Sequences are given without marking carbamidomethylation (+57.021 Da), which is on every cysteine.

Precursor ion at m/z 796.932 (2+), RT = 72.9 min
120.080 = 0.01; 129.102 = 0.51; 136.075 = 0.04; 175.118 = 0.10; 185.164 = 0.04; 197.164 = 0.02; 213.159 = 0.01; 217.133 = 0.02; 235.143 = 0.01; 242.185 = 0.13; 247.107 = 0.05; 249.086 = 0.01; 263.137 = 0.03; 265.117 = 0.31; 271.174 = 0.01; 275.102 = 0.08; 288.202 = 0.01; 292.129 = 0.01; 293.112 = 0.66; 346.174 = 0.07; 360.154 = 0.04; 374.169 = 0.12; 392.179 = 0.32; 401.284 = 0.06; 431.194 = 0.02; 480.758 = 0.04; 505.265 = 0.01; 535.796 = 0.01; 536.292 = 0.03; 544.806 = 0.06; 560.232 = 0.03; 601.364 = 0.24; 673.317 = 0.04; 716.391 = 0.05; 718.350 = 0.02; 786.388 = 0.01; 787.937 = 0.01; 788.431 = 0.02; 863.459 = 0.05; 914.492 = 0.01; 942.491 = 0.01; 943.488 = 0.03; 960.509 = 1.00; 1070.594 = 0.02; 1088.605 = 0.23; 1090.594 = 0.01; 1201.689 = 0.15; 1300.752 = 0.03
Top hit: EYVIKPFDAELLR [almost certain, 99%]
Molecular formula: C75H117N17O21
Monoisotopic mass: 1591.8610 Da
Bond coverage: 10 of 12
Protein: Response regulatory domain-containing protein (NITMOv2_4041, A0A0K2GHK2)
Observed mass: 1591.849 Da
Stretches of unproven order: E1-Y2, A9-E10
Matched peaks: 175.118 -> y1 | 288.202 -> y2 | 401.284 -> y3 | 601.364 -> y5 | 716.391 -> y6 | 863.459 -> y7 | 960.509 -> y8 | 480.758 -> y8²⁺ | 1088.605 -> y9 | 544.806 -> y9²⁺ | 1201.689 -> y10 | 1300.752 -> y11 | 293.112 -> b2 | 392.179 -> b3 | 505.265 -> b4 | 271.174 -> y2-NH3 | 942.491 -> y8-H2O | 943.488 -> y8-NH3 | 1070.594 -> y9-H2O | 535.796 -> y9-H2O²⁺ | 536.292 -> y9-NH3²⁺ | 275.102 -> b2-H2O | 374.169 -> b3-H2O | 265.117 -> a2 | 185.164 -> VI-CO internal | 213.159 -> VI internal | 235.143 -> YV-CO internal | 242.185 -> IK internal | 263.137 -> YV internal | 360.154 -> PFD internal | 431.194 -> PFDA internal | 560.232 -> PFDAE internal | 673.317 -> PFDAEL internal | 120.080 -> immonium F | 136.075 -> immonium Y

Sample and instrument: The biological material was derived from Nitrospira moscoviensis. Soluble proteins: bead/sonication lysis, TCA precipitation, urea, DTT/IAM, trypsin, high pH RP fractionation (8 fractions). Membranes: French press, ultracentrifugation, DDM solubilisation, LysC/trypsin/chymotrypsin digests, Oasis HLB. Nano-LC DDA on Q Exactive Plus, duplicate injections. The sample: run type: fraction series; strain: M-1; genome: NZ_CP011801.1; material: cells; medium: NOB mineral salts medium with nitrite; setting: membrane bioreactor, steady state; extract: soluble protein fraction, high pH reversed-phase fractionated; fraction: high pH fraction 5. Proteins were subjected to digestion with trypsin.